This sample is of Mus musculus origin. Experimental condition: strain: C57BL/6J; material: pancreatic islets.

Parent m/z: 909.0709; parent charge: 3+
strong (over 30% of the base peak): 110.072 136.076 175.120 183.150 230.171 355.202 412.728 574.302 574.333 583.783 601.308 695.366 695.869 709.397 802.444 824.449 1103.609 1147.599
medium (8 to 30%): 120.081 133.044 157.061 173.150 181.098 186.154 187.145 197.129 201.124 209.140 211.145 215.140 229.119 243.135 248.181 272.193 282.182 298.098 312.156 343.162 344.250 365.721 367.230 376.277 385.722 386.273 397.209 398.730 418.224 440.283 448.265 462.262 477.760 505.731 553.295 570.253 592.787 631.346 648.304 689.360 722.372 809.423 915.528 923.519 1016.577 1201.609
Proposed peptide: [+229.1629]-RHADGS[+79.9663]FSDEMS[+79.9663]TILDNLATR, probability 70% or [+229.1629]-RHADGS[+79.9663]FS[+79.9663]DEMSTILDNLATR, probability 20% or [+229.1629]-RHADGSFS[+79.9663]DEMS[+79.9663]TILDNLATR, probability 5%
The fragments leave the site open.
Source protein: Pro-glucagon (Gcg, P55095) | Measured neutral mass: 2724.191 Da
Fragment assignments for the first candidate:
175.120 y1
574.333 y5
689.360 y6
802.444 y7
915.528 y8
1016.577 y9
386.273 b1
709.397 b4
355.202 b4^2
583.783 y10-NH3^2
418.224 b6-H3PO4^2
592.787 b9-H3PO4^2
343.162 internal-LDN
110.072 imm H
120.081 imm F
230.171 intact tag